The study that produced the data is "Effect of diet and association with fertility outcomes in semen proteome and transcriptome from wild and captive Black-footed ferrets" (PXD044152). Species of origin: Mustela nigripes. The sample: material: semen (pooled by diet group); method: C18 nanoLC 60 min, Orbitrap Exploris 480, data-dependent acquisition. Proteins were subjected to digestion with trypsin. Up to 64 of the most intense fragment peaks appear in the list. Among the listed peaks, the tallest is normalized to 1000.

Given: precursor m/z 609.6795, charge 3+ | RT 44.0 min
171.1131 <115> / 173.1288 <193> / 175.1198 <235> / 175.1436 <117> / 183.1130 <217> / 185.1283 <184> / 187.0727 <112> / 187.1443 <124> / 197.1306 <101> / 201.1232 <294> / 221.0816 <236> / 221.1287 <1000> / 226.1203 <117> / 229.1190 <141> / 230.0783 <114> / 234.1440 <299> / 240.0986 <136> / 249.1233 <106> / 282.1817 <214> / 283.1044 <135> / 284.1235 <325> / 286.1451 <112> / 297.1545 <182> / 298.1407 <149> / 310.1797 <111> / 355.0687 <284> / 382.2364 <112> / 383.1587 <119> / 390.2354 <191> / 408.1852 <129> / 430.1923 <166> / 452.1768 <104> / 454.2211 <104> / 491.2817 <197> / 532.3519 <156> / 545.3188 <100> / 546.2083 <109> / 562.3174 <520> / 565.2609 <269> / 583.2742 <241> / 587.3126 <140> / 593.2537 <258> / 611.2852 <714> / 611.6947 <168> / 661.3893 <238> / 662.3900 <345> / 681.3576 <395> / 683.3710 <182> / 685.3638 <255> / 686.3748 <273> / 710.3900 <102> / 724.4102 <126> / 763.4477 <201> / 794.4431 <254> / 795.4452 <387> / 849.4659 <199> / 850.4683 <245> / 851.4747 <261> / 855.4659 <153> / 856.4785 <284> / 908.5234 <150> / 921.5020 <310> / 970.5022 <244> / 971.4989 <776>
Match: LAGPAAAELLASTVATGVSK
Assignment confidence: 0.90
Runners-up: nothing close
Molecular formula: C80H139N21O27; Theoretical neutral mass: 1826.0149 Da; Precursor mass error: +1.0 ppm; Share of listed intensity explained: 17%; Order not fixed by the main ion series: L1-A2, G3-E8, L10-A11, S12-T13, G17-V18, S19-K20
Peaks accounted for: 185.13: b2; 234.14: y2; 390.24: y4; 491.28: y5; 562.32: y6; 661.39: y7; 681.36: b8; 794.44: b9; 849.47: y9